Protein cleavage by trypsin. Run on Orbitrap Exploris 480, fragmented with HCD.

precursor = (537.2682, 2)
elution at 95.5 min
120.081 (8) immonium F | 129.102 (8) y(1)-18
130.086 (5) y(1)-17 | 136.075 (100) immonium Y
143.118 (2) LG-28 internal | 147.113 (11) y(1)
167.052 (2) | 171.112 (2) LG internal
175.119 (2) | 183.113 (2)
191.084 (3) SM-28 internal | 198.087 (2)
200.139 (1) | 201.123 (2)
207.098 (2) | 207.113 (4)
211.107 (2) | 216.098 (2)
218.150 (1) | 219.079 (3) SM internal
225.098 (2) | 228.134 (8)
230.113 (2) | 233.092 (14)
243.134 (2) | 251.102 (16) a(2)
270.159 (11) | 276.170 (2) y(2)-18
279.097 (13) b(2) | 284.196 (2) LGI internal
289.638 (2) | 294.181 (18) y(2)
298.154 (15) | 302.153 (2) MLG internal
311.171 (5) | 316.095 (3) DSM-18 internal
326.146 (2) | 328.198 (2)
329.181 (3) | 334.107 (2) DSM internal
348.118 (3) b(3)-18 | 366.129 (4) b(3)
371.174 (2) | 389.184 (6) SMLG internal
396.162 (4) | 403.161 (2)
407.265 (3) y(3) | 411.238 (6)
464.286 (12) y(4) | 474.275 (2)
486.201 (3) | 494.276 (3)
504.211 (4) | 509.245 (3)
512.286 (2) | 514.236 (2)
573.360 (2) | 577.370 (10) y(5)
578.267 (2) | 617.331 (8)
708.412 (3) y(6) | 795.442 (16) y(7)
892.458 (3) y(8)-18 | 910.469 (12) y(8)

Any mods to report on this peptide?
No modifications to list.

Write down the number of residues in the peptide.
9 amino acid residues.

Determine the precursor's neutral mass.
Subtract 1.00728 from the m/z and multiply the result by 2: 1072.522 Da.

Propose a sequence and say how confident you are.
YDSMLGIFK, confident, 99%

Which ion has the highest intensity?
At m/z 136.075 the ion is immonium Y, which denotes the immonium ion of tyrosine.

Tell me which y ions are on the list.
y1, y2, y3, y4, y5, y6, y7 and y8.

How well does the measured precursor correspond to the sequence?
m/z calculated: 537.2704. Resulting error: -4.2 ppm.